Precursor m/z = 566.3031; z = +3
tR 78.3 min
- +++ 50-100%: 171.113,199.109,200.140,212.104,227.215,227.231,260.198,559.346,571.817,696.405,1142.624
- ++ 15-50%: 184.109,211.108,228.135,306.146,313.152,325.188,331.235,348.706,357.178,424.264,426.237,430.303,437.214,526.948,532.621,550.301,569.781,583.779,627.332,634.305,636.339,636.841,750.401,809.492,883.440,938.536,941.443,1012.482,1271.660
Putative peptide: TPNLEGFEIHEVALK
Probability correct: 0.99
Molecular formula: C77H121N19O24
Error: +2.5 ppm
Backbone bonds with an ion: 12 of 14
Precursor neutral mass: 1695.887 Da
Peak labels:
- y2+, 260.198
- y3+, 331.235
- y4+, 430.303
- y5+, 559.346
- y6+, 696.405
- y6++, 348.706
- y7+, 809.492
- y8+, 938.536
- y10+, 1142.624
- y10++, 571.817
- y11+, 1271.660
- y11++, 636.339
- y14+++, 532.621
- b2+, 199.109
- b3+, 313.152
- b4+, 426.237
- b10++, 569.781
- b11++, 634.305
- y11-H2O++, 627.332
- a2+, 171.113
- internal PN-CO, 184.109
- internal NL-CO, 200.140
- internal PN, 212.104
- internal NL, 228.135
- internal PNL, 325.188
- internal NLE, 357.178
- internal HEVA, 437.214
- y11++ iso1, 636.841

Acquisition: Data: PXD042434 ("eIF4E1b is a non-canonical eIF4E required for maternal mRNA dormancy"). Organism(s): Danio rerio. The study asks how the germline-specific cap-binding protein eIF4E1b stores and represses maternal mRNAs in zebrafish. Interaction partners were identified by anti-GFP immunoprecipitation with mass spectrometry from oocytes and embryos expressing GFP-tagged eIF4E1b or eIF4E1c, with wild-type lysates as bead controls. TMT proteomics of embryo stages and proteomics of mutant gonads were also performed. Peptides were generated by digestion with trypsin. Note that fragmentation was by HCD.